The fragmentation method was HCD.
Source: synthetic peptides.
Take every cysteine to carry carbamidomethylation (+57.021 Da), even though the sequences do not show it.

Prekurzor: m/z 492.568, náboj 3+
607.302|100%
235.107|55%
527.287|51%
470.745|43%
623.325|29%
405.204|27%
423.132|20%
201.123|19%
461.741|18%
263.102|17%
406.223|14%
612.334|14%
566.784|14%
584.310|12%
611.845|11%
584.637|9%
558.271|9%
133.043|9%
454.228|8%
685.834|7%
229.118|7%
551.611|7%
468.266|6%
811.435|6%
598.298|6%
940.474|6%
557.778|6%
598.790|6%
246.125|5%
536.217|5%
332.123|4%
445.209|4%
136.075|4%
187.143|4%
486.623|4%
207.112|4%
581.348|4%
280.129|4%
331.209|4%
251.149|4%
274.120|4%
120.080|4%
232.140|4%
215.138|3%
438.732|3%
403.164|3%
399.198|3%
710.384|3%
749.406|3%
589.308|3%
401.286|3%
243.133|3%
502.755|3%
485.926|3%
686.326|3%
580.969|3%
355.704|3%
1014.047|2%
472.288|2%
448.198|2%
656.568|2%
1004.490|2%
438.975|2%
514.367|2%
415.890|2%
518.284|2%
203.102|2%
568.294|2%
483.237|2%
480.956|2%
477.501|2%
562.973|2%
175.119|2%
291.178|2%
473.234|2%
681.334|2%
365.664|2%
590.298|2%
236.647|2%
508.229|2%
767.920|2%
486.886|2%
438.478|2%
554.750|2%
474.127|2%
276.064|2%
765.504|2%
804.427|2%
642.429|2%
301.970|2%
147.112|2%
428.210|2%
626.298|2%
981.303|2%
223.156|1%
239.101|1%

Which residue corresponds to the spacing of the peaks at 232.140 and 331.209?
Here the gap is 99.069, a match for valine (V) with its residue mass of 99.068.

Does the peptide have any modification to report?
No, none to report.

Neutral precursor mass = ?
It is 1474.682 Da, since (m/z − 1.00728) × 3 gives that value.

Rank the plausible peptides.
DFCLETEIHVGR
Conf.: 99%

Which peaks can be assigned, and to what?
175.119 y1; 232.140 y2; 331.209 y3; 468.266 y4; 581.348 y5; 291.178 y5^2; 710.384 y6; 355.704 y6^2; 811.435 y7; 406.223 y7^2; 940.474 y8; 470.745 y8^2; 527.287 y9^2; 607.302 y10^2; 405.204 y10^3; 454.228 y11^3; 263.102 b2; 423.132 b3; 536.217 b4; 461.741 y8-18^2; 518.284 y9-18^2; 598.298 y10-18^2; 598.790 y10-17^2; 235.107 a2; 486.886 prec-17^3; 215.138 internal LE-28; 223.156 internal IH-28; 243.133 internal LE; 246.125 internal CL-28; 251.149 internal IH; 274.120 internal CL; 403.164 internal CLE; 120.080 immonium F; 133.043 immonium C(cam)